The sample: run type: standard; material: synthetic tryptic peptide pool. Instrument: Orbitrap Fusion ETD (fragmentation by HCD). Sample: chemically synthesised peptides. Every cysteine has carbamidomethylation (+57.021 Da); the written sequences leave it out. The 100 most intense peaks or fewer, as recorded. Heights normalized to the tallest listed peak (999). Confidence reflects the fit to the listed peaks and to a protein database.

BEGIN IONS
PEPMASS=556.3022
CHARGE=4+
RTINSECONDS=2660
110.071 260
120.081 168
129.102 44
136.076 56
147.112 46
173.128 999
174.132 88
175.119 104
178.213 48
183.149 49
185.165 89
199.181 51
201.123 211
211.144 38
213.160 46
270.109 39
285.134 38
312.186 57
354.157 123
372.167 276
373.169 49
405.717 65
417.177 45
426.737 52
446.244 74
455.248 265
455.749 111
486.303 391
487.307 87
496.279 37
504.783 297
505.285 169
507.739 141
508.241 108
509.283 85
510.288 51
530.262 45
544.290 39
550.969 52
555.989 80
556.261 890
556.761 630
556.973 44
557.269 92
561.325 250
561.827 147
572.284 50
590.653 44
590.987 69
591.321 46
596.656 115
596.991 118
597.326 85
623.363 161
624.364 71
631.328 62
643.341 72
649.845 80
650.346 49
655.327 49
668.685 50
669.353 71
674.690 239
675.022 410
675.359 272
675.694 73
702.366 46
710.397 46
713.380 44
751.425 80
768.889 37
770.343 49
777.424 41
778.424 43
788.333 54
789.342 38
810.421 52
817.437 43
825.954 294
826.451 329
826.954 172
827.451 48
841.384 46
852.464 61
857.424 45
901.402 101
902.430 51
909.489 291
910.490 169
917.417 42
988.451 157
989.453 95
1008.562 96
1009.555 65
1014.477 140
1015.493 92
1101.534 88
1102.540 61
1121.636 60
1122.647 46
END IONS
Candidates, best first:
  ISFHPSGDFILVGTQHPTLR	90%
Modified residues: none
Mass error: +6.9 ppm
Matched intensity: 56%
Backbone bonds with an ion: 12 of 19
Observed mass: 2221.180 Da
Specificity: one end was not made by the enzyme
Ion assignments:
110.07  imm(H)
120.08  imm(F)
173.13  a2+
174.13  a2+ isotope
175.12  y1+
185.17  int. LV-CO
201.12  b2+
213.16  int. LV
285.13  int. FH
312.19  y5++
354.16  int. SFH-H2O
372.17  int. SFH
373.17  int. SFH isotope
426.74  y7++
446.24  y8-H2O++
455.25  y8++
455.75  y8++ isotope
486.30  y4+
487.31  y4+ isotope
504.78  y9++
505.29  y9++ isotope
561.33  y10++
561.83  y10++ isotope
623.36  y5+
624.36  y5+ isotope
674.69  y18+++
675.02  y18+++ isotope
675.36  y18+++ 2nd isotope
675.69  y18+++ 3rd isotope
751.43  y6+
777.42  y14++
841.38  b8+
852.46  y7+
909.49  y8+
910.49  y8+ isotope
988.45  b9+
989.45  b9+ isotope
1008.56  y9+
1009.56  y9+ isotope
1101.53  b10+
1102.54  b10+ isotope
1121.64  y10+
1122.65  y10+ isotope